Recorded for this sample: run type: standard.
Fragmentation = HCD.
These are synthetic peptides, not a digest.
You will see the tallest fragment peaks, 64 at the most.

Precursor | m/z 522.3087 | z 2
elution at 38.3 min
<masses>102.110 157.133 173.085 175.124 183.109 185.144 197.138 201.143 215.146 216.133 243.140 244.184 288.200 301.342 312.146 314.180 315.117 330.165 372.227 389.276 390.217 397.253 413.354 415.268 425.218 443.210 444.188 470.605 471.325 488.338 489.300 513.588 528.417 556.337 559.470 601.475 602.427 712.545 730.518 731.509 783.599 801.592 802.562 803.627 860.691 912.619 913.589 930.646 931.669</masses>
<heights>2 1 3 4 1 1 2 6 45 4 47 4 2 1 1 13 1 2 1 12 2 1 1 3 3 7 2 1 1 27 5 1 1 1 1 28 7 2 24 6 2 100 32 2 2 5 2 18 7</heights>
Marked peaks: 288.200 -> y2 +LR | 443.210 -> b4 | 372.227 -> y3-NH3
ID: LEAEIVTLR, 0.90
Theoretical neutral mass: 1042.6023 Da | Explained intensity: 2% | Neutral mass: 1042.603 Da